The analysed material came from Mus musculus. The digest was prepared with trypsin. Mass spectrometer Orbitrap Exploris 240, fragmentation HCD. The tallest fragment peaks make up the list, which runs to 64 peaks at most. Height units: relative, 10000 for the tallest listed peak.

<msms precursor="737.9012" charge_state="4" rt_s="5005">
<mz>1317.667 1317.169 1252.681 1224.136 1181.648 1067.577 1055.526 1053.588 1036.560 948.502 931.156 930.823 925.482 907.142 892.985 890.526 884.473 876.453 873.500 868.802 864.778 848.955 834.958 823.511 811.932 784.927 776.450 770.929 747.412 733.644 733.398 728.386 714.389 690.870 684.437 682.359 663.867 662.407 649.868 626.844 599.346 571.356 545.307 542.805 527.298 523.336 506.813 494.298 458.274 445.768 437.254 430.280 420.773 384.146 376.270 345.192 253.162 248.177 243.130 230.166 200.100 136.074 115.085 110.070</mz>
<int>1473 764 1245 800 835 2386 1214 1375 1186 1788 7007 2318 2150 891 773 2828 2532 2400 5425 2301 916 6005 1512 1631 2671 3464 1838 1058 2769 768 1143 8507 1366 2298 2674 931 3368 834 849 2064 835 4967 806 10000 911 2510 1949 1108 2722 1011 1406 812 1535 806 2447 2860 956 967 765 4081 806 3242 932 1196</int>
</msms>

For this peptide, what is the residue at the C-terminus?
K = lysine.

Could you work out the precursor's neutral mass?
Taking the proton mass 1.00728 off the m/z and then multiplying by 4 gives 2947.576 Da.

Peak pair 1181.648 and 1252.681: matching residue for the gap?
They sit 71.033 apart, and that matches alanine (A) (residue mass 71.037).

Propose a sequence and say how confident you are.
{"[TMT6plex]-DIILREDLEELQAQYPNRFK[TMT6plex]": 0.99}

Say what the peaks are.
[(376.270, "y1"), (523.336, "y2"), (890.526, "y5"), (445.768, "y5++"), (1053.588, "y6"), (527.298, "y6++"), (1181.648, "y7"), (1252.681, "y8"), (626.844, "y8++"), (690.870, "y9++"), (747.412, "y10++"), (811.932, "y11++"), (876.453, "y12++"), (868.802, "y19+++"), (345.192, "b1"), (458.274, "b2"), (571.356, "b3"), (684.437, "b4"), (420.773, "b5++"), (542.805, "b7++"), (599.346, "b8++"), (663.867, "b9++"), (728.386, "b10++"), (784.927, "b11++"), (848.955, "b12++"), (884.473, "b13++"), (948.502, "b14++"), (662.407, "y3-NH3"), (776.450, "y4-NH3"), (873.500, "y5-NH3"), (437.254, "y5-NH3++"), (1036.560, "y6-NH3"), (682.359, "y9-NH3++"), (823.511, "b5-NH3"), (1067.577, "b7-NH3"), (430.280, "a2"), (733.398, "parent-H2O++++"), (733.644, "parent-NH3++++"), (200.100, "int(QA)"), (243.130, "int(LE)"), (136.074, "imm(Y)"), (230.166, "intact tag")]

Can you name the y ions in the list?
y1, y2, y5, y6, y7, y8, y9, y10, y11, y12 and y19.